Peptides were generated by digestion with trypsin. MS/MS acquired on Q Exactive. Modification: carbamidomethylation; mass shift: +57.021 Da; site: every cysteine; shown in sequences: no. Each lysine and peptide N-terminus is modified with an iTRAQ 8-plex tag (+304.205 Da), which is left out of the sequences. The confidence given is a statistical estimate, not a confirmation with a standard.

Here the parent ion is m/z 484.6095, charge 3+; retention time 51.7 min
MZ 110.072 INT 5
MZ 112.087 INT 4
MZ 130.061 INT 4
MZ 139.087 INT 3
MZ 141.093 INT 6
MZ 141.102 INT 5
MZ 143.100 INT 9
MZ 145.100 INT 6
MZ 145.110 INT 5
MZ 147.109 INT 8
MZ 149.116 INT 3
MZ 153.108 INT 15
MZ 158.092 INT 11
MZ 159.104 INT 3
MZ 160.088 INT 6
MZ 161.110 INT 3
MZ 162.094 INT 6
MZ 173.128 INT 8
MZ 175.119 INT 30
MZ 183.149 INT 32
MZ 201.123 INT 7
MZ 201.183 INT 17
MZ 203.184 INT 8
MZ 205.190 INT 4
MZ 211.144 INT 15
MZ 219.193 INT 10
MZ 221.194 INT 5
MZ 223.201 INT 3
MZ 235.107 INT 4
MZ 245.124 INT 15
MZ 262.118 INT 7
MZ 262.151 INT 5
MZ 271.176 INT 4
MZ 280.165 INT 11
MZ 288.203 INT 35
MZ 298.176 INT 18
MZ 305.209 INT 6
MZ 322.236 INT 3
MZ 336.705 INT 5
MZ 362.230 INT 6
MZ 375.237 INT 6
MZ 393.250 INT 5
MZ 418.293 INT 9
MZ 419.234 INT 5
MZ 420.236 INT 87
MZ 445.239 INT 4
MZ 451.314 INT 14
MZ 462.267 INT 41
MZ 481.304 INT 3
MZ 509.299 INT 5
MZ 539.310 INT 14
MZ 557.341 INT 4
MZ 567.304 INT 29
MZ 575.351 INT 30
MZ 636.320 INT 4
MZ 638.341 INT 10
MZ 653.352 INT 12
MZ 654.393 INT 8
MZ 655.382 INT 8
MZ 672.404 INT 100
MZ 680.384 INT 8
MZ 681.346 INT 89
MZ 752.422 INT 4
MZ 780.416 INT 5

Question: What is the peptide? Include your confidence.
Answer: DFNVPLSISR
ID confidence: 0.99
Alternatives: -

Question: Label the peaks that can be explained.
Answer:
imm. R-NH3: 112.087
y1-NH3+: 158.092
LS-CO internal: 173.128
y1+: 175.119
PL-CO internal: 183.149
LS internal: 201.123
PL internal: 211.144
y2-NH3+: 245.124
FN internal: 262.118
y2+: 262.151
PLS-H2O internal: 280.165
PLS internal: 298.176
y6++: 336.705
y3+: 375.237
b1+: 420.236
y4-NH3+: 445.239
y4+: 462.267
a2+: 539.310
y5-H2O+: 557.341
b2+: 567.304
y5+: 575.351
a3+: 653.352
y6-H2O+: 654.393
y6-NH3+: 655.382
y6+: 672.404
b3+: 681.346
a4+: 752.422
b4+: 780.416

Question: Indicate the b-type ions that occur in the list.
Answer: b1, b2, b3 and b4.